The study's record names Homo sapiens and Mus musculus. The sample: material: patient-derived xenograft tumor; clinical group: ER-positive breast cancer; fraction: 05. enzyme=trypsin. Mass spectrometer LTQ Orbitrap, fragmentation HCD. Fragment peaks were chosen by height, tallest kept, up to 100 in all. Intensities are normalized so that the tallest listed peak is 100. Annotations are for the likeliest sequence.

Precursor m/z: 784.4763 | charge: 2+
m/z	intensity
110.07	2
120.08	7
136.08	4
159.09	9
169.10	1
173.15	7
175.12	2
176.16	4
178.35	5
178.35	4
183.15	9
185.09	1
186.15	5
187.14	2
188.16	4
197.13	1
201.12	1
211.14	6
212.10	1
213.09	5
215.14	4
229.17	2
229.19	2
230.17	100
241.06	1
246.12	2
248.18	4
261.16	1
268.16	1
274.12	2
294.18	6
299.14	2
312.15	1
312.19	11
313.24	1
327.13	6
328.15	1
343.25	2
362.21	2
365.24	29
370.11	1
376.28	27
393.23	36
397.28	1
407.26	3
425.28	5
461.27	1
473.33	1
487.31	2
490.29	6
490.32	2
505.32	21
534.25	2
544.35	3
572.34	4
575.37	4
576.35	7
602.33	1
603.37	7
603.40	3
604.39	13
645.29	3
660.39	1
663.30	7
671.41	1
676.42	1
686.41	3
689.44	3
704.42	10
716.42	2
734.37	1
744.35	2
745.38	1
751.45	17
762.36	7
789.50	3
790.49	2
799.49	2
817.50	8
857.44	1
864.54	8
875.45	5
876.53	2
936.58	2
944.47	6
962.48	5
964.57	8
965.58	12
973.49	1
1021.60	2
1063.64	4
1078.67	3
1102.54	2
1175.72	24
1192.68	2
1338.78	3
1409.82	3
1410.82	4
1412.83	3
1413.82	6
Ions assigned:
- 376.28: y1
- 505.32: y2
- 604.39: y3
- 751.45: y4
- 864.54: y5
- 965.58: y6
- 1078.67: y7
- 1175.72: y8
- 393.23: b1
- 490.29: b2
- 603.37: b3
- 704.42: b4
- 817.50: b5
- 964.57: b6
- 1063.64: b7
- 1192.68: b8
- 487.31: y2-18
- 686.41: b4-18
- 799.49: b5-18
- 365.24: a1
- 575.37: a3
- 676.42: a4
- 789.50: a5
- 936.58: a6
- 183.15: internal-PI-28
- 187.14: internal-IT-28
- 197.13: internal-IT-18
- 211.14: internal-PI
- 215.14: internal-IT
- 261.16: internal-LF
- 294.18: internal-PIT-18
- 312.19: internal-PIT
- 362.21: internal-TLF
- 425.28: internal-PITL
- 461.27: internal-TLFV
- 572.34: internal-PITLF
- 671.41: internal-PITLFV
- 120.08: F immonium
- 136.08: Y immonium
- 230.17: whole tag
Leading candidate: [TMT6plex]-YPITLFVEK[TMT6plex]
Conf.: 0.99
Modified residues: a TMT 6/10/11-plex tag on the N-terminus and a TMT 6/10/11-plex tag on K9 | Theoretical neutral mass: 1566.9427 Da | Mass error: -3.0 ppm | Share of listed intensity explained: 70% | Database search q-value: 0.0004 | Precursor neutral mass: 1566.938 Da | Specificity: one end was not made by the enzyme | Stretches of unproven order: none